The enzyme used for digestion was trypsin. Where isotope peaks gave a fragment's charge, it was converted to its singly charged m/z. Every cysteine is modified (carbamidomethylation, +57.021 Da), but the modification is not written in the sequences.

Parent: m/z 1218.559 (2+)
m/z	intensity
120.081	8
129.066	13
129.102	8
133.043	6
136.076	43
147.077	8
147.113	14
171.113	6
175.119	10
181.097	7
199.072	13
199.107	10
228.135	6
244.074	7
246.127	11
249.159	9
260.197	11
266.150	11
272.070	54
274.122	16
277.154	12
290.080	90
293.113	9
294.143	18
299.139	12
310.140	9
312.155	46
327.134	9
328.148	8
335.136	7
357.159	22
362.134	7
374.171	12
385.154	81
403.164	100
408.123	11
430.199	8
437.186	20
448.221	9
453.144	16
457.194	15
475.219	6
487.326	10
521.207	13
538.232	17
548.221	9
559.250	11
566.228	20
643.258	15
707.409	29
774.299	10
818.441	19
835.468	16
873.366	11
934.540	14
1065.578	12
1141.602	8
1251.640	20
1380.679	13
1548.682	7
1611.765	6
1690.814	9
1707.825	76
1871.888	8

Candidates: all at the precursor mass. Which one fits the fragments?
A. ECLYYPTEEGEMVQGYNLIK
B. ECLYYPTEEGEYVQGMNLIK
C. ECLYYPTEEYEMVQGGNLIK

A fits best.

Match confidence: confident, 99%
Peak assignments: 129.10 (y1-18) | 133.04 (imm C(cam)) | 136.08 (imm Y) | 147.11 (y1) | 171.11 (internal-PT-28) | 181.10 (internal-PT-18) | 199.11 (internal-PT) | 228.14 (internal-VQ) | 246.13 (internal-CL-28) | 249.16 (internal-LY-28) | 260.20 (y2) | 272.07 (b2-18) | 274.12 (internal-CL) | 277.15 (internal-LY) | 290.08 (b2) | 299.14 (internal-YY-28) | 310.14 (internal-PTE-18) | 327.13 (internal-YY) | 328.15 (internal-PTE) | 335.14 (internal-GYN) | 385.15 (b3-18) | 403.16 (b3) | 437.19 (internal-CLY) | 448.22 (internal-VQGY) | 457.19 (internal-PTEE) | 487.33 (y4) | 538.23 (a4) | 548.22 (b4-18) | 566.23 (b4) | 643.26 (internal-PTEEGE) | 707.41 (y6) | 818.44 (y7-17) | 835.47 (y7) | 934.54 (y8) | 1065.58 (y9) | 1251.64 (y11) | 1380.68 (y12) | 1690.81 (y15-17) | 1707.83 (y15)